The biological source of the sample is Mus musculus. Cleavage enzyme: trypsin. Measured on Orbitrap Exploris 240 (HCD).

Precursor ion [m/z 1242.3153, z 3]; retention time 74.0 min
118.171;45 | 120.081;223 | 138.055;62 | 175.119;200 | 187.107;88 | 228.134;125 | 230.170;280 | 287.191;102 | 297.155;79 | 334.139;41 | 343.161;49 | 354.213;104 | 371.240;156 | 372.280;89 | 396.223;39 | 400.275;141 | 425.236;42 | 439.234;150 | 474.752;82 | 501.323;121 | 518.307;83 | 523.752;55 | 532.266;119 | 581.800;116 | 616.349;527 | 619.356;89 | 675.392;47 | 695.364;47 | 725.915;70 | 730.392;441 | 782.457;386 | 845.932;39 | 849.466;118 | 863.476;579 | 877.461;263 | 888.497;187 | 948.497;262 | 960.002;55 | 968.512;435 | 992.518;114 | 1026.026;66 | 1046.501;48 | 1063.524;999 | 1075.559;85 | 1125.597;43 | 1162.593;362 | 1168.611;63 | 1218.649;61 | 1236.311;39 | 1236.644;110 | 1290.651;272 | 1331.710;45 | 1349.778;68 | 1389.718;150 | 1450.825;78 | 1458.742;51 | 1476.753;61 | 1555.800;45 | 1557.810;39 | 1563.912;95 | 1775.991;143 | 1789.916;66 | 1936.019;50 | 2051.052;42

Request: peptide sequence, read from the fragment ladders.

With m/z 1242.3153 and charge 3+, the precursor has a neutral mass of 3723.924 Da.

y series (read from the C-terminus; start 19.018, water plus a proton):
y1 175.119: +156.101 = R
y3 371.240: +196.121 = perhaps P + V (order unknown)
y4 518.307: +147.067 = F
y5 619.356: +101.049 = T
y7 863.476: +244.120 = perhaps F + P, or L/I + M (order unknown)
y8 992.518: +129.042 = E
y9 1349.778: +357.260 = K(+229.16)
y10 1450.825: +101.047 = T
y11 1563.912: +113.087 = L/I
y13 1775.991: +212.079 = perhaps D + P (order unknown)
y14 1936.019: +160.028 = C(+57.02)
y15 2051.052: +115.033 = D
Beyond the last y ion, up to the whole peptide (MH+): 1673.88 = a gap that this step does not resolve

b series, read from the N-terminus, starting from a proton (1.007):
b1 287.191: +286.184 = G with the terminal +229.16
b2 400.275: +113.084 = L/I
b3 501.323: +101.048 = T
b4 616.349: +115.026 = D
b5 730.392: +114.043 = N
b6 877.461: +147.069 = F
b7 948.497: +71.036 = A
b8 1063.524: +115.027 = D
b9 1162.593: +99.069 = V
b10 1290.651: +128.058 = Q
b11 1389.718: +99.067 = V
b12 1476.753: +87.035 = S
b? 1789.916: +313.163 = a gap that this step does not resolve

From b 1476.753, y 2051.052 and the neutral mass: 198.13 = possibly V + V

That gives (+229.16)-GLTDNFADVQVS<198.13>DC(+57.02)<212.079>LTK(+229.16)E<244.120>TF<196.121>R; these steps do not settle the rest. Read L as L or I.

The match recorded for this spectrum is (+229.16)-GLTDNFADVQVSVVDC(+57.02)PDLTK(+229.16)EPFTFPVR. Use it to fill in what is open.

Gap 198.13 -> VV (198.137)
Gap 212.079 -> PD (212.080)
Gap 244.120 -> PF (244.121)
Gap 196.121 -> PV (196.121)
Whole peptide: calculated 3723.922 Da, measured 3723.924.

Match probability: 99%
Marked peaks:
ion	m/z
Imm-F	120.08
y1	175.12
int. VS	187.11
int. VQ	228.13
whole tag	230.17
b1	287.19
int. FAD	334.14
int. DVQ	343.16
y3-NH3	354.21
y3	371.24
a2	372.28
b2	400.28
b3	501.32
y4	518.31
b4	616.35
y5	619.36
y9^2	675.39
y10^2	725.92
b5	730.39
y11^2	782.46
a6	849.47
y7	863.48
b6	877.46
y13^2	888.50
b7	948.50
y14-NH3^2	960.00
y14^2	968.51
y8	992.52
y15^2	1026.03
b8-NH3	1046.50
b8	1063.52
y16^2	1075.56
b9	1162.59
y18^2	1168.61
precursor-H2O^3	1236.31
precursor-NH3^3	1236.64
b10	1290.65
y21^2	1331.71
y9	1349.78
b11	1389.72
y10	1450.83
b12-H2O	1458.74
b12	1476.75
b13-H2O	1557.81
y11	1563.91
y13	1775.99
b15	1789.92
y14	1936.02
y15	2051.05